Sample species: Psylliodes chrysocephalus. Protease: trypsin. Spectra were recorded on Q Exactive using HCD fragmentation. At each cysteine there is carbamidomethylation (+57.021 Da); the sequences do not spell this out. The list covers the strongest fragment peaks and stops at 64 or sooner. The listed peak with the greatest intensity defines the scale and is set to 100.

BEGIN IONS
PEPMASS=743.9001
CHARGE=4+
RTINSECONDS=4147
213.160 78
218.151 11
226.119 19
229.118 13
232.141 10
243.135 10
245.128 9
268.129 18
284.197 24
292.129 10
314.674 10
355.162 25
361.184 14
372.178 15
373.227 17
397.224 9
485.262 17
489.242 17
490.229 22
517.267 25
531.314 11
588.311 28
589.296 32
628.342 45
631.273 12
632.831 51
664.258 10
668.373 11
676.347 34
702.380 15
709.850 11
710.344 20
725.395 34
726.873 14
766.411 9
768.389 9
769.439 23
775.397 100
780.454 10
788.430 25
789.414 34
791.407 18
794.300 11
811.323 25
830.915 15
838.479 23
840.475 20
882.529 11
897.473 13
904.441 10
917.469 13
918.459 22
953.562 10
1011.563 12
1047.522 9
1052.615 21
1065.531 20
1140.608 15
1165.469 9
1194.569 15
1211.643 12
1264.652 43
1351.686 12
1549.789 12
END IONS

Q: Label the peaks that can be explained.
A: 218.151: y2 +AK; 531.314: y5 +AEI; 668.373: y6 +H; 725.395: y7 +G; 838.479: y8 +L; 1264.652: y12; 632.831: y12++; 1351.686: y13 +S; 676.347: y13++; 726.873: y14++ +T; 1549.789: y15 +P; 775.397: y15++; 517.267: y15+++; 904.441: y17++ +EE; 213.160: b2 +VL; 284.197: b3 +A; 830.915: y16-H2O++; 243.135: IE internal; 245.128: PF internal; 372.178: IEE internal; 373.227: PFK internal; 397.224: PLW internal; 768.389: PLWIEE internal; 769.439: PFKPLW internal

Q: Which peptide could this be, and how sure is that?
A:
1. VLAPFKPLWIEEPTSPDDVLGHAEIAK [very high, 99%]

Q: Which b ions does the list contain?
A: b2 and b3.

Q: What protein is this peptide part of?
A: Mitochondrial enolase superfamily member 1 (PSYICH_LOCUS1405, A0A9P0G2T3), residues 366 to 392.

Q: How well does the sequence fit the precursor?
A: Computed m/z 743.8997, giving +0.6 ppm error.

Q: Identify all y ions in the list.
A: y2, y5, y6, y7, y8, y12, y13, y14, y15 and y17.